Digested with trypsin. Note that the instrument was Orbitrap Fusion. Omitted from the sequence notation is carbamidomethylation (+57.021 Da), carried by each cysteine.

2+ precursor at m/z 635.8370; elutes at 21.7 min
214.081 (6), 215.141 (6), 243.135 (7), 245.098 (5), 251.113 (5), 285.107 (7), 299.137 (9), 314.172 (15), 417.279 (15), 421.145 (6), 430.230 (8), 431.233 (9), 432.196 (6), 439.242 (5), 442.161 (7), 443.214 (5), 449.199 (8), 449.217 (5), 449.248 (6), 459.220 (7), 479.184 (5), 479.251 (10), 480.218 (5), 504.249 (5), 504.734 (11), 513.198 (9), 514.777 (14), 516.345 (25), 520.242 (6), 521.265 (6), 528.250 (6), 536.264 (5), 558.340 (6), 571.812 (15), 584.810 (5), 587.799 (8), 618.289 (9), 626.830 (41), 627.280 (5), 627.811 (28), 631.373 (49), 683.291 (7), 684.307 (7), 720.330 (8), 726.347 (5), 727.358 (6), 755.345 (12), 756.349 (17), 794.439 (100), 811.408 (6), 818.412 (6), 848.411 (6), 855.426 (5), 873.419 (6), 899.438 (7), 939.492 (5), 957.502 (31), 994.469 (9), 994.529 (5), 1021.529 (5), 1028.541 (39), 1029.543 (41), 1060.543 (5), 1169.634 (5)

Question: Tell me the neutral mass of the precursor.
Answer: By the relation M = (m/z − 1.00728) × 2, M is 1269.659 Da.

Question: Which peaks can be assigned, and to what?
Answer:
* 417.279 = y4
* 516.345 = y5
* 631.373 = y6
* 794.439 = y7
* 957.502 = y8
* 479.251 = y8^2+
* 1028.541 = y9
* 514.777 = y9^2+
* 243.135 = b2
* 314.172 = b3
* 939.492 = y8-18
* 459.220 = b4-18
* 215.141 = a2
* 626.830 = parent-18^2+
* 442.161 = int(YYD)
* 449.199 = int(YDVA)
* 513.198 = int(AYYD)
* 1029.543 = y9 M+1

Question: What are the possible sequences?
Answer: ELAYYDVAAKK (confident)

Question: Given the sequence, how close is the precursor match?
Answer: Since the calculated m/z is 635.8375, the error works out to -0.8 ppm.

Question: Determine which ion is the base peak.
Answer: The peak at m/z 794.439 is assigned to y7, which represents the last 7 residues (YDVAAKK), charge 1+.

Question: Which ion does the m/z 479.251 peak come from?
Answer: Ion y8^2+ is the peak at m/z 479.251: the last 8 residues (YYDVAAKK), charge 2+.

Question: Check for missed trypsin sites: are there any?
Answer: Yes: after K10 (1 in all).